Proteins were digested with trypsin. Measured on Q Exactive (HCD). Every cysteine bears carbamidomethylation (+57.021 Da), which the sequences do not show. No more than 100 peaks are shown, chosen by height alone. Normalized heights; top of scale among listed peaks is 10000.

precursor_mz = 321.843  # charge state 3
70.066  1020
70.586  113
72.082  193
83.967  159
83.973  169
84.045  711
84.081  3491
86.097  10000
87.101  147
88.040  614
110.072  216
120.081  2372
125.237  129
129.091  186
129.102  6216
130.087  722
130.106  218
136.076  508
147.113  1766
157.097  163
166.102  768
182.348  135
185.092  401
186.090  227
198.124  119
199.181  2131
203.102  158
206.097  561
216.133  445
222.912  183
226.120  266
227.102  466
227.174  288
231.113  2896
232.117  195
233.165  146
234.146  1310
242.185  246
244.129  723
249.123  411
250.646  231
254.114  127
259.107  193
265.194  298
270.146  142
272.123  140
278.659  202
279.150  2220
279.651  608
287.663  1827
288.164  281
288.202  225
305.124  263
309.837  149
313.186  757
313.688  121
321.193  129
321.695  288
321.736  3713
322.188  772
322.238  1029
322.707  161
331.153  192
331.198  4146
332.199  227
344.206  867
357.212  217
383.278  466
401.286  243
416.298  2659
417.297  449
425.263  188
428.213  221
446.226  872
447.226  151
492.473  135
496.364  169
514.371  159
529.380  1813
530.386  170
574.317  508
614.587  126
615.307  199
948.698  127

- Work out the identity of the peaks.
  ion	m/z
immonium L/I	86.097
y_1-H2O	129.102
y_3	331.198
immonium K-NH3	84.081
immonium F	120.081
y_5-NH3(2+)	279.150
y_5(2+)	287.663
y_1	147.113
y_2	234.146
immonium P	70.066
y_4	446.226
y_6(2+)	344.206
y_3(2+)	166.102
y_3-H2O	313.186
int(KD)	244.129
y_1-NH3	130.087
immonium E-H2O	84.045
immonium D	88.040
y_5-NH3(2+) M+1	279.651
y_5	574.317
y_2-H2O	216.133
a_2	249.123
int(PS)	185.092
y_5(2+) M+1	288.164
int(IK)	242.185
b_4-H2O(2+)	250.646
y_3 M+1	332.199
y_4-H2O	428.213
y_1-H2O M+1	130.106
int(IKD)	357.212
y_5-H2O(2+)	278.659
b_5-H2O	615.307
b_2-H2O	259.107
y_3-H2O(2+)	157.097
y_4 M+1	447.226
immonium L/I M+1	87.101

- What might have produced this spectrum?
  EFIKDPSK
Estimated probability: 0.99

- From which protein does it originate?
  60S acidic ribosomal protein P0 (PSYICH_LOCUS5513, A0A9P0CLX2), residues 267 to 274.

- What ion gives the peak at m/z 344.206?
  The identity of the m/z 344.206 peak is y_6(2+): the last 6 residues (IKDPSK), charge 2+.

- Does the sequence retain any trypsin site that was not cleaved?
  Yes, 1; the enzyme did not cut after K4.

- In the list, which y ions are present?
  y1, y2, y3, y4, y5 and y6.